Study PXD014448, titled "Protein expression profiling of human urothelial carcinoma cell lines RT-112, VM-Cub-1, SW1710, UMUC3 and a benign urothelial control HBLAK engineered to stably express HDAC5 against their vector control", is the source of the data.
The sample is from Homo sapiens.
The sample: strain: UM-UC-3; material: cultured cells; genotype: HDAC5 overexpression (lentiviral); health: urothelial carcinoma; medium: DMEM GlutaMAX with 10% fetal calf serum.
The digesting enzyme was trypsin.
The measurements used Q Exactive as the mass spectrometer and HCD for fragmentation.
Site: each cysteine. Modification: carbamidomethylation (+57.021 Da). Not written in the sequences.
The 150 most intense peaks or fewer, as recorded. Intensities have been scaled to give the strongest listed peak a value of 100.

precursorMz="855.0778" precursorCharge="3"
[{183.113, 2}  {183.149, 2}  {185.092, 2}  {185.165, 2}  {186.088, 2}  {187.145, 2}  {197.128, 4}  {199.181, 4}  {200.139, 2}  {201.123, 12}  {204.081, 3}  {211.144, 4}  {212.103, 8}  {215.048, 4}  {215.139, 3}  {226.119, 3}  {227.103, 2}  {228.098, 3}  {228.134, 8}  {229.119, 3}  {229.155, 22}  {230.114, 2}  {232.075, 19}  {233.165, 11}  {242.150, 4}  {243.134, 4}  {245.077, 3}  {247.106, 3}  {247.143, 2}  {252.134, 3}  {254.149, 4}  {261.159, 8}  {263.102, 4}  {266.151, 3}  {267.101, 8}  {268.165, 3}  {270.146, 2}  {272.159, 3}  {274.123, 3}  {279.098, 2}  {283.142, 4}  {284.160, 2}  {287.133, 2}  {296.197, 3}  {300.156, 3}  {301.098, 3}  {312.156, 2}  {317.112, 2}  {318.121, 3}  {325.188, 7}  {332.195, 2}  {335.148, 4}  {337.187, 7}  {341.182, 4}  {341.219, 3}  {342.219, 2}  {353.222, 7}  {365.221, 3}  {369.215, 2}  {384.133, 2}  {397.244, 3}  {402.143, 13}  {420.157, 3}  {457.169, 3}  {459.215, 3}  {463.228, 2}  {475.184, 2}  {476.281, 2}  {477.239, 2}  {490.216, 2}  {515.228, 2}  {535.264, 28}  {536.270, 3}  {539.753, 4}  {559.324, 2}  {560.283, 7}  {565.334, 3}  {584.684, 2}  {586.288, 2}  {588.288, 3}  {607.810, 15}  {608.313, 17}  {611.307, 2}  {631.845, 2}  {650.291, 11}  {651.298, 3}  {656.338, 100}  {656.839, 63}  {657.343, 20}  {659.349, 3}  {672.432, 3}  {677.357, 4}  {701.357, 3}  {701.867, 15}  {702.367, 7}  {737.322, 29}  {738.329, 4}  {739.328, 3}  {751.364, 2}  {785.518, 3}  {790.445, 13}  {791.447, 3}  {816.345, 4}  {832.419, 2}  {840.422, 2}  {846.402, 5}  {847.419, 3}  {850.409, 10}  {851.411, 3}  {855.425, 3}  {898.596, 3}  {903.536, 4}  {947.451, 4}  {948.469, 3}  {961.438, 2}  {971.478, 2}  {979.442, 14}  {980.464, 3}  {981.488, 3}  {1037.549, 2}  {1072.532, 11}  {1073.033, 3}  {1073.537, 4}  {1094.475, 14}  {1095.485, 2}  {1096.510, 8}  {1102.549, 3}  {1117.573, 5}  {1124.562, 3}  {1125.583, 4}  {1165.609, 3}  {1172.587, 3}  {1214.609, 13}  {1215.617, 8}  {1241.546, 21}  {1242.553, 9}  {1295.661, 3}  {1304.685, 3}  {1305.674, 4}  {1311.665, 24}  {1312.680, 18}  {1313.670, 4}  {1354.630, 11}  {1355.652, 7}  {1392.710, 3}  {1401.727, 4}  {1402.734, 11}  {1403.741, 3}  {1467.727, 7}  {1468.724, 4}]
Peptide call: ACSTPPGPQTVLIFDELSDSLCR
Confidence: high, 99%
Modifications: only the fixed ones | Calculated monoisotopic mass: 2562.2094 Da | Intensity explained: 27% | Backbone bonds with an ion: 12 of 22 | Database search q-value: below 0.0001 | Protein match: Mitochondrial intermediate peptidase (MIPEP, Q99797) | Residues: 95-117 | Taxon: Homo sapiens | Observed mass: 2562.212 Da
Fragment ions:
y2	335.15
y4	535.26
y5	650.29
y6	737.32
y7	850.41
y8	979.44
y9	1094.48
y10	1241.55
y11	1354.63
y12	1467.73
y19++	1072.53
b2	232.08
b4	420.16
b11	1096.51
y2-NH3	318.12
y8-H2O	961.44
b3-H2O	301.10
b4-H2O	402.14
a2	204.08
internal PPG	252.13
internal GPQ	283.14
y4 isotope	536.27
y5 isotope	651.30
y6 isotope	738.33
y6 2nd isotope	739.33
y7 isotope	851.41
y19++ isotope	1073.03
y19++ 2nd isotope	1073.54
y9 isotope	1095.49
y10 isotope	1242.55
y12 isotope	1468.72